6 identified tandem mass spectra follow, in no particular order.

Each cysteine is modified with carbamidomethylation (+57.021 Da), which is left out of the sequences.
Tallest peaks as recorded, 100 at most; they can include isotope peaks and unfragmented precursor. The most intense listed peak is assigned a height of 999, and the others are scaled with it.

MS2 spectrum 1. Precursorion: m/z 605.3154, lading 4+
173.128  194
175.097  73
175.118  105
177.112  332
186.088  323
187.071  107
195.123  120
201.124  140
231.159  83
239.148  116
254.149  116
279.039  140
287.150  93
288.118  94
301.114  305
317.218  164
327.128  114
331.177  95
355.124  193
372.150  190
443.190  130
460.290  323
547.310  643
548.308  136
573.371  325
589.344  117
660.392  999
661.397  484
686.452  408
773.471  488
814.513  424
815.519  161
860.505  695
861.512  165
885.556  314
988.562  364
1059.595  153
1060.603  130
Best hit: ANDAAGDGTTTATVLAQSIITEGLK (highly likely)
Share of listed intensity explained: 64%
Ions assigned: 173.13 = int(TV-CO); 186.09 = b2+; 187.07 = int(DA); 201.12 = int(TV); 288.12 = int(TEG); 301.11 = b3+; 317.22 = y3+; 355.12 = b4-NH3+; 372.15 = b4+; 443.19 = b5+; 547.31 = y5+; 548.31 = y5+ isotope; 660.39 = y6+; 661.40 = y6+ isotope; 773.47 = y7+; 860.51 = y8+; 861.51 = y8+ isotope; 988.56 = y9+; 1059.60 = y10+; 1060.60 = y10+ isotope

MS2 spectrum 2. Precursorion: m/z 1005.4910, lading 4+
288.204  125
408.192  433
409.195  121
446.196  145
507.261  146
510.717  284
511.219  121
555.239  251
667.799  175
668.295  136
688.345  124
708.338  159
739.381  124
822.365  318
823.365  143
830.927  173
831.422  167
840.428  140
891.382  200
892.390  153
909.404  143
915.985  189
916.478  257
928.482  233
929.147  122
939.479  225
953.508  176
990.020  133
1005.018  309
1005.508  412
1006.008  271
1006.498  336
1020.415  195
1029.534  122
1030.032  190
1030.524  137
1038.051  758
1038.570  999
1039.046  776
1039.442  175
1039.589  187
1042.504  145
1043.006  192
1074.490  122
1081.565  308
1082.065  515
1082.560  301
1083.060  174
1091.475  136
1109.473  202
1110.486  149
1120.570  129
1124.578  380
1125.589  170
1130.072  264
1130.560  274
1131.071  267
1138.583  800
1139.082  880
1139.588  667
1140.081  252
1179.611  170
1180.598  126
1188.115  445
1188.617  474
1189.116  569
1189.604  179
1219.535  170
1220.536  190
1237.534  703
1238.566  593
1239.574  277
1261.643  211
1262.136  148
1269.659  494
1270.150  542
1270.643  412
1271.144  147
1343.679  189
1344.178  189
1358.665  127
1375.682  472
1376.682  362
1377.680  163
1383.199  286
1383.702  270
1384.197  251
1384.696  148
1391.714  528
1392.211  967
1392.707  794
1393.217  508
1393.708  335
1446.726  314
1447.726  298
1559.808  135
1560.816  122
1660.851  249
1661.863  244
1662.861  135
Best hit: YPTAGSSSASEAQPFYVNSPFGLTLAHNGNLTNAHELR (almost certain)
Share of listed intensity explained: 69%
Ions assigned: 288.20 = y2+; 408.19 = int(PFY); 409.20 = int(PFY) isotope; 507.26 = int(PFYV); 688.35 = y12++; 708.34 = int(PFYVNS); 739.38 = y6+; 822.37 = b9+; 823.37 = b9+ isotope; 830.93 = y15++; 831.42 = y15++ isotope; 840.43 = y7+; 891.38 = b10-H2O+; 892.39 = b10-H2O+ isotope; 909.40 = b10+; 915.99 = y17++; 953.51 = y8+; 1020.42 = b11-H2O+; 1029.53 = y19-NH3++; 1030.03 = y19-NH3++ isotope; 1038.05 = y19++; 1081.57 = y20++; 1082.07 = y20++ isotope; 1082.56 = y20++ 2nd isotope; 1083.06 = y20++ 3rd isotope; 1091.48 = b12-H2O+; 1109.47 = b12+; 1110.49 = b12+ isotope; 1124.58 = y10+; 1125.59 = y10+ isotope; 1130.07 = y21-NH3++; 1138.58 = y21++; 1139.08 = y21++ isotope; 1139.59 = y21++ 2nd isotope; 1140.08 = y21++ 3rd isotope; 1179.61 = y22-NH3++; 1188.12 = y22++; 1188.62 = y22++ isotope; 1189.12 = y22++ 2nd isotope; 1219.54 = b13-H2O+; 1220.54 = b13-H2O+ isotope; 1237.53 = b13+; 1269.66 = y23++; 1270.15 = y23++ isotope; 1270.64 = y23++ 2nd isotope; 1271.14 = y23++ 3rd isotope; 1358.67 = y12-NH3+; 1375.68 = y12+; 1376.68 = y12+ isotope; 1377.68 = y12+ 2nd isotope; 1383.20 = y25-NH3++; 1383.70 = y25-NH3++ isotope; 1384.20 = y25-NH3++ 2nd isotope; 1384.70 = y25-NH3++ 3rd isotope; 1391.71 = y25++; 1392.21 = y25++ isotope; 1392.71 = y25++ 2nd isotope; 1393.22 = y25++ 3rd isotope; 1446.73 = y13+; 1447.73 = y13+ isotope; 1559.81 = y14+; 1560.82 = y14+ isotope; 1660.85 = y15+; 1661.86 = y15+ isotope; 1662.86 = y15+ 2nd isotope

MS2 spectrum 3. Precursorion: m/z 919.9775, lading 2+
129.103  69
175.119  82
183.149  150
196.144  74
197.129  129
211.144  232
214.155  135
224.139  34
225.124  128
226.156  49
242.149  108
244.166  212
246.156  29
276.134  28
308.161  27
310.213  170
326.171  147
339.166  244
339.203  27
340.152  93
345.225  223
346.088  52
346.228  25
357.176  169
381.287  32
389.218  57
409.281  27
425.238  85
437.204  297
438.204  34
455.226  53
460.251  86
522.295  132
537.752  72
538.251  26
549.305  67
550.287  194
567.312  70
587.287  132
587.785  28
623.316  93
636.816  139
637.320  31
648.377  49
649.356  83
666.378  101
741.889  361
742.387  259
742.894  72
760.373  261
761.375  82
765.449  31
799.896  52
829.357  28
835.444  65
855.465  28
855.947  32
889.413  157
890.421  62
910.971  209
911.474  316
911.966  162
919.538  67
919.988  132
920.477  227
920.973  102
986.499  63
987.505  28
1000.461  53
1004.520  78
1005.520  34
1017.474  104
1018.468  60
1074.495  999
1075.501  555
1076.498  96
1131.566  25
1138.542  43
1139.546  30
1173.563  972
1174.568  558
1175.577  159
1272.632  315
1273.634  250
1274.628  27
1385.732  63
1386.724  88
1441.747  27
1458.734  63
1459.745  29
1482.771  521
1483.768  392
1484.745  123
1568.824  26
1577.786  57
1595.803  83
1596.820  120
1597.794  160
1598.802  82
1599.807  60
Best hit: QLDPLVVGQEHYDVAR (almost certain)
Share of listed intensity explained: 79%
Ions assigned: 175.12 = y1+; 183.15 = int(PL-CO); 211.14 = int(PL); 214.16 = a2+; 224.14 = b2-H2O+; 225.12 = b2-NH3+; 242.15 = b2+; 246.16 = y2+; 310.21 = int(PLV); 326.17 = int(LDP); 339.17 = b3-H2O+; 340.15 = b3-NH3+; 345.23 = y3+; 346.23 = y3+ isotope; 357.18 = b3+; 409.28 = int(PLVV); 425.24 = int(DPLV); 437.20 = b4-NH3+; 438.20 = b4-NH3+ isotope; 460.25 = y4+; 537.75 = y9++; 538.25 = y9++ isotope; 549.31 = b5-H2O+; 550.29 = b5-NH3+; 567.31 = b5+; 587.29 = y10++; 587.79 = y10++ isotope; 623.32 = y5+; 636.82 = y11++; 637.32 = y11++ isotope; 648.38 = b6-H2O+; 649.36 = b6-NH3+; 666.38 = b6+; 741.89 = y13++; 742.39 = y13++ isotope; 742.89 = y13++ 2nd isotope; 760.37 = y6+; 761.38 = y6+ isotope; 765.45 = b7+; 855.95 = y15++; 889.41 = y7+; 890.42 = y7+ isotope; 910.97 = parent-H2O++; 911.47 = parent-H2O++ isotope; 1017.47 = y8+; 1074.50 = y9+; 1075.50 = y9+ isotope; 1076.50 = y9+ 2nd isotope; 1173.56 = y10+; 1174.57 = y10+ isotope; 1175.58 = y10+ 2nd isotope; 1272.63 = y11+; 1273.63 = y11+ isotope; 1274.63 = y11+ 2nd isotope; 1482.77 = y13+; 1483.77 = y13+ isotope; 1597.79 = y14+; 1598.80 = y14+ isotope; 1599.81 = y14+ 2nd isotope

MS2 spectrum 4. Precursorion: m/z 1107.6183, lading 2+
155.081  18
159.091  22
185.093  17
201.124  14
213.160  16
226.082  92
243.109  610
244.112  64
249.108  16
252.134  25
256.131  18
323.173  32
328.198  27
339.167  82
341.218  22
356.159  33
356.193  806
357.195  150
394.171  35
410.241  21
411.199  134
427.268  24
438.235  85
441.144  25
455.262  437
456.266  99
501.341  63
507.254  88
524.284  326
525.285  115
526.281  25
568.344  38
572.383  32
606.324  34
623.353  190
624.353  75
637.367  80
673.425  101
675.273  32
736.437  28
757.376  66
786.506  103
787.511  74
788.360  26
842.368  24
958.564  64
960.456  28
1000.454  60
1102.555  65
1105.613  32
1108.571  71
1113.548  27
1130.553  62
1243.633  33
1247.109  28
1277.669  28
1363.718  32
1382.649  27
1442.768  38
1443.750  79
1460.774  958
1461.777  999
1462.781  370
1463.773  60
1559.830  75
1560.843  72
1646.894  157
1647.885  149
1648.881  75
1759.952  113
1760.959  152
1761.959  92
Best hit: NQLVISVPSGNFGDLTAGLLAK (highly likely)
Share of listed intensity explained: 79%
Ions assigned: 185.09 = int(PS); 201.12 = y2-NH3+; 213.16 = int(LV); 226.08 = b2-NH3+; 243.11 = b2+; 244.11 = b2+ isotope; 328.20 = a3+; 339.17 = b3-NH3+; 341.22 = int(QLV); 356.16 = int(PSGN); 356.19 = b3+; 357.20 = b3+ isotope; 427.27 = a4+; 438.24 = b4-NH3+; 455.26 = b4+; 456.27 = b4+ isotope; 501.34 = y5+; 568.34 = b5+; 572.38 = y6+; 637.37 = b6-H2O+; 673.43 = y7+; 736.44 = b7-H2O+; 786.51 = y8+; 787.51 = y8+ isotope; 958.56 = y10+; 1105.61 = y11+; 1363.72 = y14+; 1442.77 = y15-H2O+; 1443.75 = y15-NH3+; 1460.77 = y15+; 1461.78 = y15+ isotope; 1462.78 = y15+ 2nd isotope; 1463.77 = y15+ 3rd isotope; 1559.83 = y16+; 1560.84 = y16+ isotope; 1646.89 = y17+; 1647.89 = y17+ isotope; 1648.88 = y17+ 2nd isotope; 1759.95 = y18+; 1760.96 = y18+ isotope; 1761.96 = y18+ 2nd isotope

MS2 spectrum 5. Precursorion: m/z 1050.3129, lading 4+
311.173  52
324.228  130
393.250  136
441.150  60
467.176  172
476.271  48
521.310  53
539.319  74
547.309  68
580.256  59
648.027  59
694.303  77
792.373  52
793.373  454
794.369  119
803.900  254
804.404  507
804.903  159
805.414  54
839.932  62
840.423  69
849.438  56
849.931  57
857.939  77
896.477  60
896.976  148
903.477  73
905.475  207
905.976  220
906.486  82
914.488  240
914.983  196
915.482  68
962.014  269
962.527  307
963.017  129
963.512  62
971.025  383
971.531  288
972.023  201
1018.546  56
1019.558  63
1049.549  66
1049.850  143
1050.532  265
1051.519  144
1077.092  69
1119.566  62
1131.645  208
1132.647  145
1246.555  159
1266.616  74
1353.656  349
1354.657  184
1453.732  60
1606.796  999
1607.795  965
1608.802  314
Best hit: QPEELNVPVIGGHSGVTILPLLSQIPGVSFTDQEVADLTK (highly likely)
Share of listed intensity explained: 64%
Ions assigned: 311.17 = int(NVP); 324.23 = int(ILP); 467.18 = b4-NH3+; 476.27 = y4+; 539.32 = int(PLLSQ); 547.31 = y5+; 580.26 = b5-NH3+; 694.30 = b6-NH3+; 793.37 = b7-NH3+; 803.90 = y15++; 849.44 = b17-NH3++; 857.94 = b17++; 903.48 = y8+; 905.48 = b18-H2O++; 905.98 = b18-H2O++ isotope; 914.49 = b18++; 914.98 = b18++ isotope; 915.48 = b18++ 2nd isotope; 962.01 = b19-H2O++; 971.03 = b19++; 971.53 = b19++ isotope; 1019.56 = b20++; 1119.57 = y10+; 1266.62 = y11+; 1353.66 = y12+; 1354.66 = y12+ isotope; 1606.80 = y15+; 1607.80 = y15+ isotope; 1608.80 = y15+ 2nd isotope

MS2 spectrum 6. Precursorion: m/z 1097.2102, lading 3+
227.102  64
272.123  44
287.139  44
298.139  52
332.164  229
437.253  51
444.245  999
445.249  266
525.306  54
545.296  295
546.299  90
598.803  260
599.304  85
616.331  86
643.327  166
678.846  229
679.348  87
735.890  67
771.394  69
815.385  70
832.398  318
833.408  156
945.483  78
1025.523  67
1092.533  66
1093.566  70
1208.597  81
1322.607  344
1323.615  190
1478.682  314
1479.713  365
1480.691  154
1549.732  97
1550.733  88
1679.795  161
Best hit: TVMITGDNPLTAAAIAAEAGVDDFLSEATPEAK (highly likely)
Share of listed intensity explained: 72%
Ions assigned: 227.10 = int(PE); 272.12 = int(AAE); 298.14 = int(PEA); 332.16 = b3+; 444.25 = y4+; 445.25 = int(VMIT); 525.31 = int(PLTAAA); 545.30 = y5+; 546.30 = y5+ isotope; 616.33 = y6+; 815.39 = y8-NH3+; 832.40 = b8+; 833.41 = b8+ isotope; 945.48 = y9+; 1322.61 = y12+; 1323.62 = y12+ isotope; 1478.68 = y14+; 1479.71 = y30++; 1549.73 = y15+; 1550.73 = y15+ isotope

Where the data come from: The protease used was trypsin. Acquisition details: instrument Q Exactive HF, fragmentation HCD.